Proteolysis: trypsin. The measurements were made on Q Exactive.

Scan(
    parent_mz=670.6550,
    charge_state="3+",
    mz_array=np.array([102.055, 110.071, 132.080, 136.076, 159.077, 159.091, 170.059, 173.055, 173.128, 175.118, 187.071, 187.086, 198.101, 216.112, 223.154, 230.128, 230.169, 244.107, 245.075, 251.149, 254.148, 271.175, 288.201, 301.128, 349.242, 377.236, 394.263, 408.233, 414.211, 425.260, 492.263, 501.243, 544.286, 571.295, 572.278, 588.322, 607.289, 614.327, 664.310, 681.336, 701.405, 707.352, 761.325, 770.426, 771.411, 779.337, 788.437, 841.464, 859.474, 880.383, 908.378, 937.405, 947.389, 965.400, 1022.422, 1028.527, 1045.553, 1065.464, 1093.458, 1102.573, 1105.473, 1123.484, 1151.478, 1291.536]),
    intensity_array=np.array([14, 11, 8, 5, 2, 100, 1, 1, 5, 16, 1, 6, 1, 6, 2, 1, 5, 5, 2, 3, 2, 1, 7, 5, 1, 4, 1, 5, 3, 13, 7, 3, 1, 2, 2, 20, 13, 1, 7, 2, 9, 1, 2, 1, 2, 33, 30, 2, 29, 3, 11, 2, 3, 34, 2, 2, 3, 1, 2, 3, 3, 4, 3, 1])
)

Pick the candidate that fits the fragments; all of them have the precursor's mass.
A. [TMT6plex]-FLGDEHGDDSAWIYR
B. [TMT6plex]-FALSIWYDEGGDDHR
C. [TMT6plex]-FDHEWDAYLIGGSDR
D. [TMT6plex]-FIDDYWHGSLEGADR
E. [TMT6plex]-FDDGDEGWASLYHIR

Select E ([TMT6plex]-FDDGDEGWASLYHIR). b and y ions matched: 2 for A, 2 for B, 3 for C, 2 for D and 17 for E.

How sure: 99%
Peak labels: {"y1": 175.12, "y2": 288.20, "y3": 425.26, "y4": 588.32, "y5": 701.41, "y6": 788.44, "y7": 859.47, "y8": 1045.55, "y9": 1102.57, "b1": 377.24, "b2": 492.26, "b3": 607.29, "b4": 664.31, "b5": 779.34, "b6": 908.38, "b7": 965.40, "b8": 1151.48, "y2-NH3": 271.18, "y3-NH3": 408.23, "y4-NH3": 571.30, "y6-H2O": 770.43, "y6-NH3": 771.41, "y7-H2O": 841.46, "y8-NH3": 1028.53, "b5-H2O": 761.33, "b7-H2O": 947.39, "b10-H2O": 1291.54, "a1": 349.24, "a6": 880.38, "a7": 937.41, "a8": 1123.48, "int AS": 159.08, "int DG": 173.06, "int EG": 187.07, "int GW-CO": 216.11, "int HI-CO": 223.15, "int GW": 244.11, "int DE": 245.08, "int HI": 251.15, "int YH": 301.13, "int LYH": 414.21, "int SLYH": 501.24, "imm E": 102.06, "imm H": 110.07, "imm Y": 136.08, "imm W": 159.09, "tag ion": 230.17}